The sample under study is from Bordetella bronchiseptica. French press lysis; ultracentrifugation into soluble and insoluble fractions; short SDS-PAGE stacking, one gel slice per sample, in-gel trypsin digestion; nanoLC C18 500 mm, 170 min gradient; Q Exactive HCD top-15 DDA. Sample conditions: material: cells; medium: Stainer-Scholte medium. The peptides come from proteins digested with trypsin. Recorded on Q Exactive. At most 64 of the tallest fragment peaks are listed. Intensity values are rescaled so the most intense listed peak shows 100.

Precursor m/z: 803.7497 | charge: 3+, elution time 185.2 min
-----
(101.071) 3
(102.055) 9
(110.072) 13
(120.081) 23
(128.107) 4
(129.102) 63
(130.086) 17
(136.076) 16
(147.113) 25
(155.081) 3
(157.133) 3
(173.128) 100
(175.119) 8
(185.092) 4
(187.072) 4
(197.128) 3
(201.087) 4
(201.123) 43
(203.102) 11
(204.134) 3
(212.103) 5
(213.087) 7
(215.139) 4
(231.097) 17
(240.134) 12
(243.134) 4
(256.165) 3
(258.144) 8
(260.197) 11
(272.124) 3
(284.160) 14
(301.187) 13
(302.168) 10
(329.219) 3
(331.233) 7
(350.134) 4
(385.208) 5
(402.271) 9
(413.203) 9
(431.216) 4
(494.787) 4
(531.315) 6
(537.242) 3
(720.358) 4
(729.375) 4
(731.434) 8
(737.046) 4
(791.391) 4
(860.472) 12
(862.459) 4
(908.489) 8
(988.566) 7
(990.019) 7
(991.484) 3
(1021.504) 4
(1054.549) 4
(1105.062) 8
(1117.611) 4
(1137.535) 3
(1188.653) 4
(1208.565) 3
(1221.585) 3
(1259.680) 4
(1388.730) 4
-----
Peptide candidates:
- SLTEYGEKLEAAEKESIEAAIK, 99%
Modified residues: none
Error: -2.1 ppm
Backbone bonds with an ion: 16 of 21
Observed mass: 2408.227 Da
Stretches of unproven order: S1-L2, G6-L9, S16-I17
Labelled peaks:
a2 173.128
y1-H2O 129.102
b2 201.123
y1 147.113
internal-TE 231.097
y1-NH3 130.086
imm. Y 136.076
b3-H2O 284.160
internal-EK-H2O 240.134
y8 860.472
internal-TE-CO 203.102
y2 260.197
b3 302.168
y4 402.271
b4-H2O 413.203
imm. E 102.055
y7 731.434
y20 2+ 1105.062
internal-EK 258.144
y17 2+ 908.489
y3 331.233
y18 2+ 990.019
internal-TE-H2O 213.087
y9 988.566
y5 531.315
internal-LEAA 385.208
y12 1259.680
y19 2+ 1054.549
internal-LT 215.139
internal-EA 201.087
y20 3+ 737.046
y9 2+ 494.787
y10 1117.611
internal-LE 243.134
b4 431.216
y11 1188.653
y13 1388.730
internal-EYG 350.134
internal-GE 187.072
internal-LT-H2O 197.128
internal-EAA 272.124
internal-AAI 256.165
b11 1221.585